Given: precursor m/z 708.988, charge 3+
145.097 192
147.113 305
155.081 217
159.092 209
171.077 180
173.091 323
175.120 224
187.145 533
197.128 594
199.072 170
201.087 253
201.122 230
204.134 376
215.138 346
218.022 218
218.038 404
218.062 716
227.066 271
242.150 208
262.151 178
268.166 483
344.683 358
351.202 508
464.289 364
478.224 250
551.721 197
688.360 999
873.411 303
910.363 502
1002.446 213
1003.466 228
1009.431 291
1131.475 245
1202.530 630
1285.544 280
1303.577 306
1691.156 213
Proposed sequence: EDSPGLLQFEVC[+119.0041]PLSESR
Estimated confidence: tentative
Runners-up: n/a
Fragment assignments: y1 = 175.120, b2-H2O = 227.066, y2 = 262.151, int. PGL = 268.166, y6++ = 344.683, y4 = 478.224, y6 = 688.360, y7 = 910.363, y8 = 1009.431, y10 = 1285.544

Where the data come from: Biological source: Homo sapiens. The study tests a T2A self-cleaving peptide and a non-cleavable mutant as matched controls for TurboID proximity labeling, so that the protein of interest is present in both experimental and control setups. It is applied to find interactors of the glucocorticoid receptor and the SARS-CoV-2 nucleocapsid and NSP7 proteins in doxycycline-inducible human cells. Sample conditions: material: cells; extract: streptavidin pull-down of biotinylated proteins. Proteins were digested with trypsin. Mass spectrometer used: Q Exactive HF. These are deconvoluted peaks, so an ion of higher charge, the precursor included, can appear at its 1+ m/z.